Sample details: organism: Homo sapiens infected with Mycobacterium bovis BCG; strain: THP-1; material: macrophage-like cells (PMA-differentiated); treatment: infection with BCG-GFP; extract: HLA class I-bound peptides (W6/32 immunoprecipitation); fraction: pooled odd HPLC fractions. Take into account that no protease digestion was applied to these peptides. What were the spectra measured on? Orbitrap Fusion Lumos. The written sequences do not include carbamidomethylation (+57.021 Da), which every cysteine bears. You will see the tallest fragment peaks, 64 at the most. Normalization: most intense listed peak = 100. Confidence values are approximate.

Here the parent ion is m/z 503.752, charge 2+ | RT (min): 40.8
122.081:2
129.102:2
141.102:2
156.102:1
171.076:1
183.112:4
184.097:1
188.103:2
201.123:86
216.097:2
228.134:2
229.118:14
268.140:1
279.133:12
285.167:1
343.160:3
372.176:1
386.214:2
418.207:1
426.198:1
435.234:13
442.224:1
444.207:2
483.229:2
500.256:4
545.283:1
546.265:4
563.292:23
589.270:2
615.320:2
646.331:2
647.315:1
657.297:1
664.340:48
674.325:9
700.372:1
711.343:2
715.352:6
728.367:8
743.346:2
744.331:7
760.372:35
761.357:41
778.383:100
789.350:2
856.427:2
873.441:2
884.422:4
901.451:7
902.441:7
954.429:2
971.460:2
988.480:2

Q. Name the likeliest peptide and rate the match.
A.
1) DLNTQRPY (very strong)

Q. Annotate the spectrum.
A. 279.13 (y_2); 435.23 (y_3); 563.29 (y_4); 664.34 (y_5); 778.38 (y_6); 229.12 (b_2); 343.16 (b_3); 444.21 (b_4); 728.37 (b_6); 418.21 (y_3-NH3); 545.28 (y_4-H2O); 546.27 (y_4-NH3); 646.33 (y_5-H2O); 647.32 (y_5-NH3); 760.37 (y_6-H2O); 761.36 (y_6-NH3); 426.20 (b_4-H2O); 711.34 (b_6-NH3); 201.12 (a_2); 700.37 (a_6); 188.10 (int NT-CO); 216.10 (int NT); 228.13 (int LN); 285.17 (int QR); 386.21 (int TQR); 500.26 (int NTQR)

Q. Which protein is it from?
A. TYRO protein tyrosine kinase-binding protein (TYROBP, O43914, Homo sapiens), residues 104 to 111.

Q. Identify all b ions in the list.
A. b2, b3, b4 and b6.

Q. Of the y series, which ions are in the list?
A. y2, y3, y4, y5 and y6.

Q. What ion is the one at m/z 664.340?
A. The ion observed at m/z 664.340 is y_5. It represents the last 5 residues (TQRPY), charge 1+.